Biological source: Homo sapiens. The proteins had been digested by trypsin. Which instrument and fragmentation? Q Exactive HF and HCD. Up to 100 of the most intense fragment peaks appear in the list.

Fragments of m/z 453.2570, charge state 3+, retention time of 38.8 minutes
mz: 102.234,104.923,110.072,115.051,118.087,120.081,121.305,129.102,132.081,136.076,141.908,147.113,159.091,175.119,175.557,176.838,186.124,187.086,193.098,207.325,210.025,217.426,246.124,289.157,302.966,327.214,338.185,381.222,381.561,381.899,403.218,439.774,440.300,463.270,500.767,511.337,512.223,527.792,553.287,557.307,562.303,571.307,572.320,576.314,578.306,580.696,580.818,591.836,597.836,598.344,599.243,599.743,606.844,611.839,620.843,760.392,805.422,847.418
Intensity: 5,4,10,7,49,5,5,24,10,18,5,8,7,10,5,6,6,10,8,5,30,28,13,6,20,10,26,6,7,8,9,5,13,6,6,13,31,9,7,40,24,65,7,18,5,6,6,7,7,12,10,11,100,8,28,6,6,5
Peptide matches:
1. RAVLASGNRESVV	confident
Formula: C56H100N20O19
Monoisotopic mass: 1356.7474 Da
Precursor mass error: +1.3 ppm
Intensity explained: 33%
Protein match: E3 ubiquitin-protein ligase RLIM (RLIM, Q9NVW2)
Protein positions: 612-624
Taxon: Homo sapiens
Residues the ladder does not order: R1-V3, G7-R9
Assigned peaks: y(1) at 118.087, b(3) at 327.214, b(4) at 440.300, b(9)++ at 463.270, b(5) at 511.337, b(10)++ at 527.792, y(11)-NH3++ at 557.307, b(11)-H2O++ at 562.303, b(11)++ at 571.307, b(12)-H2O++ at 611.839, b(12)++ at 620.843, y(7) at 760.392, y(8) at 847.418